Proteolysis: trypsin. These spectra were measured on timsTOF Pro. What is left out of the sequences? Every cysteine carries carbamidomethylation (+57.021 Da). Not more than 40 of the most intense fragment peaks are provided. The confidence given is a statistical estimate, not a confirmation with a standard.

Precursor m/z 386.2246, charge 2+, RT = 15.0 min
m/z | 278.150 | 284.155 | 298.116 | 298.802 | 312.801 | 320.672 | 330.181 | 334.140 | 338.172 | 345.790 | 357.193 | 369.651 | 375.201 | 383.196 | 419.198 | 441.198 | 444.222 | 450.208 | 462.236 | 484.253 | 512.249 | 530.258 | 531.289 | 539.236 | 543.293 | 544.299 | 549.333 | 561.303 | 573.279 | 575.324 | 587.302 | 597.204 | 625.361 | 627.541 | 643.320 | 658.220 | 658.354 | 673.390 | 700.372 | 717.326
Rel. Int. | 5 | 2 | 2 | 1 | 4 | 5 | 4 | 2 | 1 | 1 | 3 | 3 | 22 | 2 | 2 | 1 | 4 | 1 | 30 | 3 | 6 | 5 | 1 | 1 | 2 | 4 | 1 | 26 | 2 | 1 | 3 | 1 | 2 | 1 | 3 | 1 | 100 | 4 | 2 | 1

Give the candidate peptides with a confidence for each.
LPVSPMK (confident)

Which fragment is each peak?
{"278.150": "y2", "320.672": "y6-H2O++", "357.193": "y3-H2O", "375.201": "y3", "444.222": "y4-H2O", "462.236": "y4", "512.249": "PVSPM internal", "543.293": "y5-H2O", "561.303": "y5", "658.354": "y6"}

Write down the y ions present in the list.
y2, y3, y4, y5 and y6.

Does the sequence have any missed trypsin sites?
The peptide contains none.

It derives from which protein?
G protein alpha subunit AGA1 (PDIGIT_LOCUS14139, A0A9W4URE7), residues 278 to 284.

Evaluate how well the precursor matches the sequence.
Calculation gives m/z 386.2253, hence an error of -1.8 ppm.